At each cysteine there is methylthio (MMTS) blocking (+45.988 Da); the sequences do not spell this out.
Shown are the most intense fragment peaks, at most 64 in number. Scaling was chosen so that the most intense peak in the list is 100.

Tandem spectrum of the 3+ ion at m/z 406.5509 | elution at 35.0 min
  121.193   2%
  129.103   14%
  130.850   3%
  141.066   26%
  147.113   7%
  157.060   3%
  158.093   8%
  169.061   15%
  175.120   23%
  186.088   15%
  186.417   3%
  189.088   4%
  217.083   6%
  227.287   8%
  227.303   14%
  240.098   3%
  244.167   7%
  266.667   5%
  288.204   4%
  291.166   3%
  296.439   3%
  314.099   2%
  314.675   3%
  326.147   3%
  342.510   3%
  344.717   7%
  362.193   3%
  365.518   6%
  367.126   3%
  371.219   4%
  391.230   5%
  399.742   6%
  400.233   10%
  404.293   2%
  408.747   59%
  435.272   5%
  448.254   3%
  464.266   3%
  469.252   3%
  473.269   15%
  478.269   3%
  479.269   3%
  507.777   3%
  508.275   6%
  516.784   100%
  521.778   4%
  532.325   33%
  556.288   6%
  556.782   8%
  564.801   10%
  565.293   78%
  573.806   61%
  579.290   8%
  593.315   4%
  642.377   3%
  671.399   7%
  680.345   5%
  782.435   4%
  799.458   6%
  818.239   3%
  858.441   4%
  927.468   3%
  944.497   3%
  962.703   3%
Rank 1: ANSEQRPFLR
Reliability: high
Modifications: none
Elemental formula: C52H84N18O16
Theoretical neutral mass: 1216.6313 Da
Precursor error: -0.3 ppm
Share of listed intensity explained: 70%
Cleavages seen: 9 of 9
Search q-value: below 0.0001
Fragment ions:
175.120  y1
288.204  y2
435.272  y3
532.325  y4
266.667  y4^2+
344.717  y5^2+
408.747  y6^2+
473.269  y7^2+
516.784  y8^2+
573.806  y9^2+
186.088  b2
671.399  y5-NH3
799.458  y6-NH3
400.233  y6-NH3^2+
464.266  y7-H2O^2+
507.777  y8-H2O^2+
508.275  y8-NH3^2+
564.801  y9-H2O^2+
565.293  y9-NH3^2+
169.061  b2-NH3
158.093  a2
189.088  internal-SE-CO
217.083  internal-SE

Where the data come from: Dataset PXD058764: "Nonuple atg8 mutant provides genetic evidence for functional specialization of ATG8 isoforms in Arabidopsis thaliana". Species: Arabidopsis thaliana. Conditions of this sample: strain: Col-0; material: seedlings, 7-day-old; extract: streptavidin pull-down of biotinylated proteins, on-bead trypsin digest. Enzyme: trypsin. Instrument and fragmentation method: Orbitrap Exploris 480, HCD.